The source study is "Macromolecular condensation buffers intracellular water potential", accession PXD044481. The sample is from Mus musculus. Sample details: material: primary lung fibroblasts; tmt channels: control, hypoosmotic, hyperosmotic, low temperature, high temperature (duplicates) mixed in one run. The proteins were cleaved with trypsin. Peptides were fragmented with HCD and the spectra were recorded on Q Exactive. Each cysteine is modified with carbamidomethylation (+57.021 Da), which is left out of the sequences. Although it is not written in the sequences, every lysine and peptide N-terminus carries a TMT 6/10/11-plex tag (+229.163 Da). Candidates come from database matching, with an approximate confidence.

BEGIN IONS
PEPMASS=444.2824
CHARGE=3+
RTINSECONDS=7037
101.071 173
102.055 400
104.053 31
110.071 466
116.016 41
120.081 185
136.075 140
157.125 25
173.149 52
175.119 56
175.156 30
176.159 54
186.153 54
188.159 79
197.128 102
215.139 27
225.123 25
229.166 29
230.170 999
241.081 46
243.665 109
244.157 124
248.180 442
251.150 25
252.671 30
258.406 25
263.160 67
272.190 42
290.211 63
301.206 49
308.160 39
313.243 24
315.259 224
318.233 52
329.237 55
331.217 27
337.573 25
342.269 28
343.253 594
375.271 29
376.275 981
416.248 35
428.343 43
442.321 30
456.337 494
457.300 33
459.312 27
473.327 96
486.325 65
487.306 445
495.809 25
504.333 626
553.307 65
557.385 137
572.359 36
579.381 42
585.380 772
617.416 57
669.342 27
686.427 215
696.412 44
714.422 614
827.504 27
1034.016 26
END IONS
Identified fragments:
230.170  cleaved tag
376.275  y1
585.380  b3
504.333  y2
714.422  b4
343.253  b1
456.337  b2
487.306  y2-NH3
102.055  E immonium
315.259  a1
686.427  a4
101.071  Q immonium
557.385  a3
244.157  y2-NH3++
486.325  y2-H2O
617.416  y3
696.412  b4-H2O
428.343  a2
252.671  y2++
827.504  b5
Shortlist:
#1 ILEELQK | 0.35
#2 IIEEIQK | 0.20
#3 LLEELQK | 0.20
#4 LIEEIQK | 0.20
I/L variants: identical fragment masses.